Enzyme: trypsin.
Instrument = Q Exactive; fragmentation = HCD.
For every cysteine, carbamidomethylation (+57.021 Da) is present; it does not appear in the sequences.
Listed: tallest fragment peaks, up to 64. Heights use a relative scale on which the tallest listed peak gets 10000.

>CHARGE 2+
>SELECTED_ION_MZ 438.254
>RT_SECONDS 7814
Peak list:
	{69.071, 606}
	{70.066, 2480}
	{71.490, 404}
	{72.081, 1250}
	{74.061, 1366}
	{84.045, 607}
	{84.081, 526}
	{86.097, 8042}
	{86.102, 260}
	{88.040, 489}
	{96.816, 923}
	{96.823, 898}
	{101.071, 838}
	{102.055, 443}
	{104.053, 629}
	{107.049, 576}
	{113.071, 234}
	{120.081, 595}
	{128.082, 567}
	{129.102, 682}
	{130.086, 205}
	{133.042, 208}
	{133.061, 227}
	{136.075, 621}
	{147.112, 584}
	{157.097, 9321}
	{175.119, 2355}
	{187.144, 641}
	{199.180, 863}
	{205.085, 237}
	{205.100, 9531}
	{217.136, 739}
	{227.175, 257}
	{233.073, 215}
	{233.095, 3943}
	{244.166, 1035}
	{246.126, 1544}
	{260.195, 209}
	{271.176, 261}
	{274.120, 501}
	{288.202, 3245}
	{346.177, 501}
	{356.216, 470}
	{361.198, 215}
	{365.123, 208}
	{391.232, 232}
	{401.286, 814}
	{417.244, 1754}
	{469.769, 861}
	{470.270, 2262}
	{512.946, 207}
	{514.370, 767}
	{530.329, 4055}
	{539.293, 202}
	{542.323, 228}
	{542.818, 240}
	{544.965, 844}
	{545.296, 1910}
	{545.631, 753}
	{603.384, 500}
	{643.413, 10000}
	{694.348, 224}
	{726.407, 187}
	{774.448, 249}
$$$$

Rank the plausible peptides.
1. TMLLEIR, near certain

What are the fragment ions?
643.413 y5, 205.100 a2, 86.097 imm L/I, 530.329 y4, 233.095 b2, 288.202 y2, 175.119 y1, 417.244 y3, 74.061 a1, 199.180 internal LL-CO, 104.053 imm M, 84.045 imm E-H2O, 346.177 b3, 356.216 internal LLE, 102.055 imm E, 271.176 y2-NH3, 227.175 internal LL, 774.448 y6

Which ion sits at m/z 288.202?
m/z 288.202 = y2; the last 2 residues (IR), charge 1+.

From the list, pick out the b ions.
b2 and b3.